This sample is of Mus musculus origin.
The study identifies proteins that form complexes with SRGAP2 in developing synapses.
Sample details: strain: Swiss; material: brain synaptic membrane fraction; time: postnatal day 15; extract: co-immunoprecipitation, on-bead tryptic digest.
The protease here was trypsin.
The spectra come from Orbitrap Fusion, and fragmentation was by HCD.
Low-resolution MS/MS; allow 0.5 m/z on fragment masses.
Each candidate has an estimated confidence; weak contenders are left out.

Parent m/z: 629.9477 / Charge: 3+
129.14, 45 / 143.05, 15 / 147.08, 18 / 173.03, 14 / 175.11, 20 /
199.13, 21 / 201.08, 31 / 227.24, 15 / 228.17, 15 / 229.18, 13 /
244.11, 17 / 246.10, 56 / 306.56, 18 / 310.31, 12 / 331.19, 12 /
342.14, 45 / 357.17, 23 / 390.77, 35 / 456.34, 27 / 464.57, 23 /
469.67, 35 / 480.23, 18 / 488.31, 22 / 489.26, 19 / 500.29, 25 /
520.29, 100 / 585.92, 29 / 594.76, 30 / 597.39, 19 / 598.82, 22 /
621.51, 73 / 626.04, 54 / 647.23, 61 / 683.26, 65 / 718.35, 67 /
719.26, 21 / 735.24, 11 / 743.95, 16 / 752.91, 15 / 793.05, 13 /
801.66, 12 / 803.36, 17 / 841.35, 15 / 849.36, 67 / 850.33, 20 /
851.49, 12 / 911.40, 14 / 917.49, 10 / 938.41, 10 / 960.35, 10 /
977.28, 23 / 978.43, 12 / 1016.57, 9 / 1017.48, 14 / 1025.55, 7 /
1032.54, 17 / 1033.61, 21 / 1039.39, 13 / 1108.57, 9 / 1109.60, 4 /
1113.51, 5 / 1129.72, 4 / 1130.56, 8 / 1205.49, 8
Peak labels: {"175.11": "y1", "246.10": "y2", "647.23": "y6", "718.35": "y7", "849.36": "y8", "977.28": "y9", "1108.57": "y10", "1205.49": "y11", "306.56": "b4^2", "683.26": "b5", "342.14": "b5^2", "911.40": "b7", "456.34": "b7^2", "1039.39": "b8", "520.29": "b8^2", "585.92": "b9^2", "621.51": "b10^2", "960.35": "y9-NH3", "480.23": "y9-H2O^2", "390.77": "b6^2 or b9^3", "719.26": "y7 13C", "850.33": "y8 13C", "978.43": "y9 13C", "1109.60": "y10 13C"}
Top candidate: (+42.01)-M(+15.99)RHEAPMQMASAQDAR (prob. 0.99)
PTMs: acetylation on the N-terminus and oxidation on M1; Theoretical neutral mass: 1886.8186 Da; Taxon: Mus musculus; Residues whose order the peaks leave open: M1-E4, S11-D14